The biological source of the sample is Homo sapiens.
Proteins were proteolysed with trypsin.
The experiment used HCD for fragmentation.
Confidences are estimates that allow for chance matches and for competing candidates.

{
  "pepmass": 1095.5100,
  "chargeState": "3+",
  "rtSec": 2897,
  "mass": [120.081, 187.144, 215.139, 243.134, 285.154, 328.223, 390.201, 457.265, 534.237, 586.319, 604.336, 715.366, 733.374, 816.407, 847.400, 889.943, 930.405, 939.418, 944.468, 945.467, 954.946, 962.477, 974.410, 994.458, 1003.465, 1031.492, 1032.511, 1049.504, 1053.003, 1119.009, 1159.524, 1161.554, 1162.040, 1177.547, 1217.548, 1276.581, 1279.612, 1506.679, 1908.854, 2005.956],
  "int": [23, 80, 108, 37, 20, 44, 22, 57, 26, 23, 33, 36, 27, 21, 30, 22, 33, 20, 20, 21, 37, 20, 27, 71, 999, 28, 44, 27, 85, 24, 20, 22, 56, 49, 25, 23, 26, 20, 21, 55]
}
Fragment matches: y4+ (534.237); y7+ +ALE (847.400); y9+ +GK (1032.511); y10+ +E (1161.554); y13+ +SEE (1506.679); y17+ (1908.854); y17++ (954.946); y18+ +P (2005.956); y18++ (1003.465); y19++ +V (1053.003); y21++ +SM (1162.040); y23++ +TQ (1276.581); b2+ +TL (215.139); b3+ +L (328.223); b4+ +E (457.265); b5+ +F (604.336); b6+ +E (733.374); b8+ +TQ (962.477); b9+ +S (1049.504); b11+ +MV (1279.612); y18-H2O++ (994.458); y22-NH3++ (1217.548); b5-H2O+ (586.319); b6-H2O+ (715.366); b7-H2O+ (816.407); b8-H2O+ (944.468); b8-NH3+ (945.467); b9-H2O+ (1031.492); a2+ (187.144); internal LE (243.134); internal LEF (390.201); imm. F (120.081)
Shortlist:
1. TLLEFETQSMVPPTGFSEEEGKALEEEEK, 0.90
Modifications: none | Chemical formula: C143H222N32O54S | Theoretical neutral mass: 3283.5330 Da | Precursor mass error: -7.6 ppm | Measured neutral mass: 3283.508 Da | Order not shown by the fragments: T1-L2, T7-Q8, P13-F16, S17-E19, G21-K22, A23-E25, E26-K29